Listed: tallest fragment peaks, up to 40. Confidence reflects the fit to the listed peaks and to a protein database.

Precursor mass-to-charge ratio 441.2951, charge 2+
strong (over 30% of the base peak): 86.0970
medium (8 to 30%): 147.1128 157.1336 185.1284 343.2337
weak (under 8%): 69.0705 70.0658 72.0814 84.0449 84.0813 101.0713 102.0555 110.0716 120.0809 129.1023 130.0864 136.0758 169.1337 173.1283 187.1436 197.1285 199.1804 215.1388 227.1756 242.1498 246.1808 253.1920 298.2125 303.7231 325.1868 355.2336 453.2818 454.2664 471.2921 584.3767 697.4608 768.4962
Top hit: LAILQPVK, confident
Elemental formula: C42H76N10O10
Source protein: Involved in glycosylation of proteins and lipid IVA (ArnT) (R53137_KAKDMLNK_00014, A0ABM9ML58)
Order not shown by the fragments: none
Peaks accounted for: 86.0970 -> immonium L/I, 343.2337 -> y3, 157.1336 -> a2, 185.1284 -> b2, 147.1128 -> y1, 454.2664 -> y4-NH3, 584.3767 -> y5, 697.4608 -> y6, 70.0658 -> immonium P, 129.1023 -> y1-H2O, 101.0713 -> immonium Q, 84.0813 -> immonium K-NH3, 72.0814 -> immonium V, 199.1804 -> internal IL-CO, 453.2818 -> y4-H2O, 130.0864 -> y1-NH3, 197.1285 -> internal PV, 768.4962 -> y7, 242.1498 -> internal LQ, 298.2125 -> b3, 169.1337 -> internal PV-CO, 227.1756 -> internal IL, 84.0449 -> immonium Q-NH3, 471.2921 -> y4, 355.2336 -> internal ILQ, 246.1808 -> y2, 325.1868 -> internal QPV

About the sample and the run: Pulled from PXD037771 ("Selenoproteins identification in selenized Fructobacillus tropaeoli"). Species: Fructobacillus tropaeoli. Cleaved with trypsin. Spectra were recorded on Q Exactive HF using HCD fragmentation.